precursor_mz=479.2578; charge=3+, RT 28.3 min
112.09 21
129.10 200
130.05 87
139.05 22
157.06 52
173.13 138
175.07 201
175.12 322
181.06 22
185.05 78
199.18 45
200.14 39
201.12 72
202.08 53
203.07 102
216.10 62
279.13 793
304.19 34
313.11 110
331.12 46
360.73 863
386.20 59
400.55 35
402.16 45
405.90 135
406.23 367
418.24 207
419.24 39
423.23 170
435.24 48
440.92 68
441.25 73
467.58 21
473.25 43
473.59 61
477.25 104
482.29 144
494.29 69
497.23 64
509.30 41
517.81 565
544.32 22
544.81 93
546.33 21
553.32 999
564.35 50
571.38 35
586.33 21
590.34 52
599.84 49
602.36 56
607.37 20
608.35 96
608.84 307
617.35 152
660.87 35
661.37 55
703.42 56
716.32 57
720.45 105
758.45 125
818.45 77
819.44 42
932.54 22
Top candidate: DSQAAKDLLYRR (confident, 99%)
PTMs: none
Formula: C61H102N20O20
Monoisotopic mass: 1434.7579 Da
Share of listed intensity explained: 66%
Bonds covered: 10 of 11
From protein: Sorting nexin-32 (SNX32, Q86XE0)
Protein positions: 299-310
Taxon: Homo sapiens
Precursor neutral mass: 1434.752 Da
Residues the ladder does not order: Y10-R11
Ion assignments:
112.09 21 immonium R-NH3
129.10 200 unknown
130.05 87 unknown
139.05 22 unknown
157.06 52 unknown
173.13 138 unknown
175.07 201 a2
175.12 322 y1
181.06 22 unknown
185.05 78 b2-H2O
199.18 45 unknown
200.14 39 internal-AK
201.12 72 unknown
202.08 53 unknown
203.07 102 b2
216.10 62 internal-SQ
279.13 793 unknown
304.19 34 y4++
313.11 110 b3-H2O
331.12 46 b3
360.73 863 y5++
386.20 59 internal-AAKD
400.55 35 unknown
402.16 45 b4
405.90 135 unknown
406.23 367 unknown
418.24 207 y6++
419.24 39 unknown
423.23 170 unknown
435.24 48 unknown
440.92 68 y11+++
441.25 73 y11+++ isotope
467.58 21 unknown
473.25 43 precursor-H2O+++
473.59 61 precursor-NH3+++
477.25 104 y3-NH3
482.29 144 y7++
494.29 69 y3
497.23 64 unknown
509.30 41 y8-NH3++
517.81 565 y8++
544.32 22 y9-H2O++
544.81 93 y9-NH3++
546.33 21 unknown
553.32 999 y9++
564.35 50 unknown
571.38 35 unknown
586.33 21 unknown
590.34 52 y4-NH3
599.84 49 unknown
602.36 56 unknown
607.37 20 y4
608.35 96 y10-H2O++
608.84 307 y10-NH3++
617.35 152 y10++
660.87 35 y11++
661.37 55 y11++ isotope
703.42 56 y5-NH3
716.32 57 b7
720.45 105 y5
758.45 125 unknown
818.45 77 y6-NH3
819.44 42 unknown
932.54 22 unknown

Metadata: Biological source: Homo sapiens. Digestion enzyme: trypsin. The experiment used HCD for fragmentation.